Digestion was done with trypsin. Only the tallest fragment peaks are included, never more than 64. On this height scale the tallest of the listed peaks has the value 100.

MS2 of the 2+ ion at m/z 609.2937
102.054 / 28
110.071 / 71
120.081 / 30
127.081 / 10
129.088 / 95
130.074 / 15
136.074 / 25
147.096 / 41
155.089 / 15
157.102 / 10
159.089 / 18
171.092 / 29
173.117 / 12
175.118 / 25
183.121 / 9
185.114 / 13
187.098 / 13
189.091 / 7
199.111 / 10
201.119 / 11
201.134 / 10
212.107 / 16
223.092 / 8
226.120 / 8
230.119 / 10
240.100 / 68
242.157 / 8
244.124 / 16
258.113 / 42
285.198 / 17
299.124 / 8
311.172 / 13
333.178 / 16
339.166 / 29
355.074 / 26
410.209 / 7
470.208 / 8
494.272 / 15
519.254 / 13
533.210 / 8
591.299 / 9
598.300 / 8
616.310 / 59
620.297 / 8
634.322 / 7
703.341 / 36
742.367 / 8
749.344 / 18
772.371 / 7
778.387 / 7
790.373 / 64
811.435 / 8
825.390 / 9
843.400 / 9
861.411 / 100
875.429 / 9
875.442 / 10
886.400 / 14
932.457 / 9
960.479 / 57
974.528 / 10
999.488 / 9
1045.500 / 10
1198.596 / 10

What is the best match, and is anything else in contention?
EQVASSPWGEK, firm

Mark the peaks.
102.054,a1
159.089,Imm-W
240.100,b2-H2O
333.178,y3
339.166,b3-H2O
519.254,y4
598.300,y5-H2O
616.310,y5
703.341,y6
790.373,y7
843.400,y8-H2O
861.411,y8
960.479,y9